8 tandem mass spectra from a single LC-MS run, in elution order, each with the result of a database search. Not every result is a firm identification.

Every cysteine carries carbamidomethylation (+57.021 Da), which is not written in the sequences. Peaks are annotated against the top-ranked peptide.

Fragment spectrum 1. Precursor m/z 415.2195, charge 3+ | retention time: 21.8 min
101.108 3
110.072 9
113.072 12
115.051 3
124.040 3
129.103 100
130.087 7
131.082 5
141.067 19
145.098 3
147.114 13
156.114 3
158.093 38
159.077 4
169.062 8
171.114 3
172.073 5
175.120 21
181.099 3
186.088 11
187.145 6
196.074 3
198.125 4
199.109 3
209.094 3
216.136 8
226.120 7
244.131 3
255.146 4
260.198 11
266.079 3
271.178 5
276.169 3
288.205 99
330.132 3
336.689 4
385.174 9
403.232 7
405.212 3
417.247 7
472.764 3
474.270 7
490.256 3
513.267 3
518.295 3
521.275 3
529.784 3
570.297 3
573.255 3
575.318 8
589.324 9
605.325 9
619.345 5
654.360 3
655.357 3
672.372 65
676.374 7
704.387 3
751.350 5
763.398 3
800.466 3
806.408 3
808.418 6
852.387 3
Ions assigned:
175.12,y1 +R
288.21,y2 +I
403.23,y3 +D
474.27,y4 +A
575.32,y5 +T
672.37,y6 +P
336.69,y6(2+)
800.47,y7 +K
472.76,y9(2+) +GS
529.78,y10(2+) +N
186.09,b2 +NA
271.18,y2-NH3
654.36,y6-H2O
521.28,y10-NH3(2+)
169.06,b2-NH3
158.09,a2
171.11,int(PT-CO)
172.07,int(NG)
181.10,int(PT-H2O)
198.13,int(SK-H2O)
199.11,int(PT)
216.14,int(SK)
385.17,int(PTAD)
101.11,immonium K
Proposed sequence: NANGSKPTADIR (confidence 99%)
PTMs: none
Monoisotopic mass: 1242.6317 Da
Measured neutral mass: 1242.637 Da

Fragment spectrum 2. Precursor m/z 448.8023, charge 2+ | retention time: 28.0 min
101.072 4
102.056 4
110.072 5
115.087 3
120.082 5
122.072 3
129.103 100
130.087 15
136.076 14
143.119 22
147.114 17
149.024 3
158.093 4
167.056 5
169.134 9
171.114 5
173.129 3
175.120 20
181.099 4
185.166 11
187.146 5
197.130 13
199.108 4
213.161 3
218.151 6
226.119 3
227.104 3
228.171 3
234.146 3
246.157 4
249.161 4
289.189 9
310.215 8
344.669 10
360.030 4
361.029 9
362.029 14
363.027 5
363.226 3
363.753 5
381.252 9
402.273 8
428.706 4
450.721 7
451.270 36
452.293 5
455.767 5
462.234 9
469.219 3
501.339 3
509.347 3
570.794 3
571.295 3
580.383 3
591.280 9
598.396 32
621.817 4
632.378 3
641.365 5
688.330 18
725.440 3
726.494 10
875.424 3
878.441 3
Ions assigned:
147.11,y1 +K
218.15,y2 +A
289.19,y3 +A
402.27,y4 +I
501.34,y5 +V
598.40,y6 +P
726.49,y7 +K
363.75,y7(2+)
171.11,b2 +AV
129.10,y1-H2O
130.09,y1-NH3
143.12,a2
310.22,int(PVI)
381.25,int(PVIA)
452.29,int(PVIAA)
Proposed sequence: AVKPVIAAK (confidence 99%)
PTMs: none
Monoisotopic mass: 895.5855 Da
Measured neutral mass: 895.590 Da

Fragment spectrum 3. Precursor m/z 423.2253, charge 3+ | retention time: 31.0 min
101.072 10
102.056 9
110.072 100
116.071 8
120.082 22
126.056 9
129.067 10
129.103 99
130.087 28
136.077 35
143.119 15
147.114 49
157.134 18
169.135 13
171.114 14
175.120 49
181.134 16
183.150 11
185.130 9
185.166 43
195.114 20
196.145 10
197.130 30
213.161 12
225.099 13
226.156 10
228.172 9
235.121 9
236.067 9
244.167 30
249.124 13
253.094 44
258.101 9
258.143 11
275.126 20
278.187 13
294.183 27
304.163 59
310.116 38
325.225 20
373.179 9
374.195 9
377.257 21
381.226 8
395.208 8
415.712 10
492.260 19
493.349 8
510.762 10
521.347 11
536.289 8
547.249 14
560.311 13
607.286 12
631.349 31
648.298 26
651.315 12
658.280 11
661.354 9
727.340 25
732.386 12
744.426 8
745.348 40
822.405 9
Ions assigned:
147.11,y1 +K
244.17,y2 +P
381.23,y3 +H
732.39,y6 +DVH
253.09,b2 +DH
310.12,b3 +G
536.29,b5 +LI
651.32,b6 +D
129.10,y1-H2O
130.09,y1-NH3
226.16,y2-H2O
225.10,a2
374.20,int(VHH)
110.07,immonium H
Proposed sequence: DHGLIDVHHPK (confidence 99%)
PTMs: none
Monoisotopic mass: 1266.6469 Da
Measured neutral mass: 1266.654 Da

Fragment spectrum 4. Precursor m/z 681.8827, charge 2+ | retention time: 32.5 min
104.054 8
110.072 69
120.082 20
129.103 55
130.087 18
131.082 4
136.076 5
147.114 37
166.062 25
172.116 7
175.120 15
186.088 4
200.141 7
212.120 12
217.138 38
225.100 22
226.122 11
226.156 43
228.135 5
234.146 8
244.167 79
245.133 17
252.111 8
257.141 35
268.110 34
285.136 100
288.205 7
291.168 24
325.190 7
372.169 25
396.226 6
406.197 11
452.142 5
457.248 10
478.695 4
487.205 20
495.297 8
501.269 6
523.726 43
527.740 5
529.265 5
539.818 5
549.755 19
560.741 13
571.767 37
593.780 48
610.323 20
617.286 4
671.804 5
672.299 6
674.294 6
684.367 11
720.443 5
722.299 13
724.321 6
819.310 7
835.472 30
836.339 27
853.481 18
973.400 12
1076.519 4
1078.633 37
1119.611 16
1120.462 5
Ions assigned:
147.11,y1 +K
244.17,y2 +P
853.48,y8
1078.63,y10 +PK
539.82,y10(2+)
285.14,b2 +FH
1119.61,b10
129.10,y1-H2O
130.09,y1-NH3
226.16,y2-H2O
835.47,y8-H2O
257.14,a2
325.19,int(PQV)
396.23,int(PQVA)
495.30,int(PQVAV)
610.32,int(PQVAVD)
110.07,immonium H
120.08,immonium F
Proposed sequence: FHPKPQVAVDPK (confidence 90%)
PTMs: none
Monoisotopic mass: 1361.7456 Da
Measured neutral mass: 1361.751 Da
Another precursor seems to contribute: MLFHNSNDDGSK/2 at m/z 682.80, with y2 234.15, b2 245.13, y3 291.17, y4 406.20, b4 529.27, y7 722.30, y8 836.34, y9 973.40

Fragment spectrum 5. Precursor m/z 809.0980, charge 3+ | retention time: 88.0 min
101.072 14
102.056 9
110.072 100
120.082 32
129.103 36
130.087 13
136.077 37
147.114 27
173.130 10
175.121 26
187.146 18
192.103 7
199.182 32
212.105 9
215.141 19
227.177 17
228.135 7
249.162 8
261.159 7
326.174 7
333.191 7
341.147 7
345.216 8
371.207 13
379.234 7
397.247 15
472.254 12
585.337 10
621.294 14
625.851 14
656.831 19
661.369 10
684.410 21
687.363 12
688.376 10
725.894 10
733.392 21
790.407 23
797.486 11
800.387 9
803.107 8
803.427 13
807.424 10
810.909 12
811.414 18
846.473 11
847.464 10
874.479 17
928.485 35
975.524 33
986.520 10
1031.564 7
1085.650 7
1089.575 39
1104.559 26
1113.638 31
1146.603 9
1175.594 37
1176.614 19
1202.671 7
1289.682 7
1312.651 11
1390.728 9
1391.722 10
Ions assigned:
175.12,y1 +R
733.39,y6
846.47,y7 +I
975.52,y8 +E
1104.56,y9 +E
1175.59,y10 +A
1312.65,y11 +H
656.83,y11(2+)
371.21,b3 +RVD
472.25,b4 +T
585.34,b5 +I
684.41,b6 +V
797.49,b7 +I
1113.64,b10 +STQ
625.85,b11(2+) +H
661.37,b12(2+) +A
725.89,b13(2+) +E
790.41,b14(2+) +E
120.08,b2-NH3(2+)
803.11,precursor-H2O(3+)
803.43,precursor-NH3(3+)
187.15,int(TI-CO)
215.14,int(TI)
228.14,int(NL)
101.07,immonium Q
102.06,immonium E
110.07,immonium H
Proposed sequence: RVDTIVISTQHAEEITTENLR (confidence 99%)
PTMs: none
Monoisotopic mass: 2424.2609 Da
Measured neutral mass: 2424.272 Da

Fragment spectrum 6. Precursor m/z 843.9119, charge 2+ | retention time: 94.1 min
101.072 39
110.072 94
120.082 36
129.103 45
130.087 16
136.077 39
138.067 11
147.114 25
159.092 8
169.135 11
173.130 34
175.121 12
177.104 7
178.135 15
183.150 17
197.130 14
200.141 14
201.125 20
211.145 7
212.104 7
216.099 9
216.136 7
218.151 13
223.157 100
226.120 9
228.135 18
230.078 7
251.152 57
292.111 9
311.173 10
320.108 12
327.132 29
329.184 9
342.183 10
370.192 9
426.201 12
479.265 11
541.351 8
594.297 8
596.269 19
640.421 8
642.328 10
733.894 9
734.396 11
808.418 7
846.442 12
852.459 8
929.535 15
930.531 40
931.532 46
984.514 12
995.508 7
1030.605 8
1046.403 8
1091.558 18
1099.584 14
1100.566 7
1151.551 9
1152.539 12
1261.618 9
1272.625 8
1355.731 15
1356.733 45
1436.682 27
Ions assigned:
147.11,y1 +K
218.15,y2 +A
479.27,y4 +NF
594.30,y5 +D
808.42,y7 +TL
1091.56,y9 +PW
1436.68,y12 +SEE
251.15,b2 +HI
596.27,b5 +SEE
129.10,y1-H2O
130.09,y1-NH3
200.14,y2-H2O
201.13,y2-NH3
223.16,a2
110.07,immonium H
120.08,immonium F
159.09,immonium W
Proposed sequence: HISEEPWTLDNFAK (confidence 99%)
PTMs: none
Monoisotopic mass: 1685.8049 Da
Measured neutral mass: 1685.809 Da
Another precursor seems to contribute: QREDLPIAAYDPIYCSNQSCK/3 at m/z 843.39, with b5 642.33, b7 852.46, y8 1046.40, b11 1272.63

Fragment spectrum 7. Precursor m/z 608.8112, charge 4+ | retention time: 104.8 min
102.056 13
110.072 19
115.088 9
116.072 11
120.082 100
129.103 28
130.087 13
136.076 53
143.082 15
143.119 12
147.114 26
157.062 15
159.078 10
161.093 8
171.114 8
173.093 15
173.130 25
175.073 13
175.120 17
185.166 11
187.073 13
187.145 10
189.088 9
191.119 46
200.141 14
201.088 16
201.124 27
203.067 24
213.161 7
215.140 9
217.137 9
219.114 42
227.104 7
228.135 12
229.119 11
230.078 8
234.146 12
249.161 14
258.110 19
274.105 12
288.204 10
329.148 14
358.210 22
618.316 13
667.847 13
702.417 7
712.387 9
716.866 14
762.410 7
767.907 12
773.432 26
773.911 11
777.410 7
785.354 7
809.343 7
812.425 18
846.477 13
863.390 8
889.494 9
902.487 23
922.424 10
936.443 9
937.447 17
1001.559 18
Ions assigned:
147.11,y1 +K
358.21,y3 +PN
716.87,y12(2+)
203.07,b2 +SD
274.11,b3 +A
129.10,y1-H2O
130.09,y1-NH3
175.07,a2
102.06,immonium E
110.07,immonium H
Proposed sequence: SDAADAAATILSELHDEKVHPNK (confidence 60%)
Measured neutral mass: 2431.216 Da

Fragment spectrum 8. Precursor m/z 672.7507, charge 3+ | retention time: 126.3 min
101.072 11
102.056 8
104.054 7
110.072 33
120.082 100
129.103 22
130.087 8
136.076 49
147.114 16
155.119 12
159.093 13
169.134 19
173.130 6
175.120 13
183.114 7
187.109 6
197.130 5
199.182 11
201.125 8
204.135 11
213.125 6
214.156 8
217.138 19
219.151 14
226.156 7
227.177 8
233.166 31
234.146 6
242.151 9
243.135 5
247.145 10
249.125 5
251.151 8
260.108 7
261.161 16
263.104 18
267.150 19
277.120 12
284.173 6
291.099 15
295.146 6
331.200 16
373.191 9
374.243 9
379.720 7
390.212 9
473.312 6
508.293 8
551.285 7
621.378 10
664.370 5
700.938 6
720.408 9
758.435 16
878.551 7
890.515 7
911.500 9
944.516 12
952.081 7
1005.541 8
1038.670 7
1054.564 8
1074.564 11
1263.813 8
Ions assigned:
147.11,y1 +K
204.14,y2 +G
374.24,y4 +GL
473.31,y5 +V
1038.67,y10
1263.81,y12 +PK
700.94,y13(2+) +H
878.55,y16(2+) +ELI
952.08,y17(2+) +F
261.16,b2 +IF
129.10,y1-H2O
130.09,y1-NH3
187.11,y2-NH3
233.17,a2
102.06,immonium E
110.07,immonium H
120.08,immonium F
Proposed sequence: IFELIHPKPEILIVGLGK (confidence 99%)
PTMs: none
Monoisotopic mass: 2015.2183 Da
Measured neutral mass: 2015.230 Da

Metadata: Sample species: Candida albicans. Experimental condition: material: isolated mitochondria; extract: FASP trypsin digest. Proteolysis was carried out with trypsin. Mass spectrometer: LTQ Orbitrap Elite. Fragmentation method: HCD.